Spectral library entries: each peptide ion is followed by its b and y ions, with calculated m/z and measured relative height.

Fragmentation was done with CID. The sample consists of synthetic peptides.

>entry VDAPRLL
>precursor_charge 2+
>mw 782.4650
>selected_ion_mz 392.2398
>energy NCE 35
132.102 | 3 y1
215.103 | 61 b2
245.186 | 1 y2
249.674 | 2 y4^2+
285.192 | 13 y5^2+
286.140 | 32 b3
326.692 | 4 b6^2+
383.193 | 100 b4
401.287 | 4 y3
498.340 | 68 y4
539.294 | 1 b5
569.377 | 100 y5
652.378 | 4 b6
684.404 | 21 y6
$$$$

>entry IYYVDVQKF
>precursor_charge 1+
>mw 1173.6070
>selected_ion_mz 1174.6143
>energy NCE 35
422.240 | 15 y3
440.218 | 24 b3
521.308 | 23 y4
539.286 | 18 b4
636.335 | 81 y5
654.313 | 88 b5
735.404 | 36 y6
753.382 | 94 b6
881.440 | 100 b7
898.467 | 44 y7
1009.535 | 23 b8
1061.530 | 8 y8
$$$$

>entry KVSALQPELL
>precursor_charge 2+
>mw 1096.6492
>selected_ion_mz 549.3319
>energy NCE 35
228.171 | 23 b2
386.240 | 4 b4
427.243 | 8 b8^2+
471.281 | 96 y4
483.785 | 90 b9^2+
499.324 | 100 b5
599.340 | 69 y5
627.382 | 90 b6
712.424 | 6 y6
724.435 | 2 b7
783.461 | 6 y7
853.478 | 71 b8
870.493 | 6 y8
966.562 | 50 b9
$$$$

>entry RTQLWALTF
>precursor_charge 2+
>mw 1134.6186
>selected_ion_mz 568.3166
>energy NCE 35
166.086 | 3 y1
267.134 | 32 y2
378.711 | 2 b6^2+
380.218 | 6 y3
386.215 | 1 b3
435.253 | 11 b7^2+
451.255 | 11 y4
485.777 | 100 b8^2+
499.299 | 6 b4
637.334 | 5 y5
685.378 | 25 b5
756.415 | 15 b6
869.499 | 52 b7
970.547 | 19 b8
$$$$

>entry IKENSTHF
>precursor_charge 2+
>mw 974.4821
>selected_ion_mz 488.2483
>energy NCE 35
166.086 | 10 y1
242.186 | 18 b2
243.140 | 3 b4^2+
303.145 | 11 y2
371.229 | 11 b3
404.193 | 8 y3
405.709 | 82 b7^2+
431.706 | 68 y7^2+
572.304 | 3 b5
605.268 | 23 y5
673.352 | 4 b6
734.310 | 100 y6
810.410 | 17 b7
862.405 | 4 y7
$$$$

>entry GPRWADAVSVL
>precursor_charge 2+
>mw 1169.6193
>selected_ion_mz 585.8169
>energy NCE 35
231.170 | 13 y2
311.183 | 3 b3
318.202 | 14 y3
342.167 | 10 b6^2+
377.685 | 4 b7^2+
417.271 | 8 y4
427.219 | 17 b8^2+
470.735 | 27 b9^2+
488.308 | 5 y5
497.262 | 17 b4
508.780 | 3 y9^2+
520.270 | 100 b10^2+
557.306 | 68 y10^2+
568.299 | 43 b5
683.326 | 8 b6
754.363 | 8 b7
853.432 | 58 b8
940.464 | 31 b9
1039.532 | 3 b10
$$$$

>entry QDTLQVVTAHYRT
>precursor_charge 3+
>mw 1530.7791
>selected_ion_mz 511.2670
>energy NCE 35
244.093 | 3 b2
288.648 | 14 y4^2+
324.167 | 6 y5^2+
374.690 | 49 y6^2+
424.225 | 80 y7^2+
439.230 | 11 y3
458.225 | 14 b4
473.759 | 100 y8^2+
537.788 | 63 y9^2+
576.289 | 20 y4
594.330 | 14 y10^2+
628.817 | 6 b11^2+
644.854 | 54 y11^2+
647.326 | 11 y5
685.352 | 6 b6
702.367 | 11 y12^2+
748.374 | 26 y6
847.442 | 6 y7
$$$$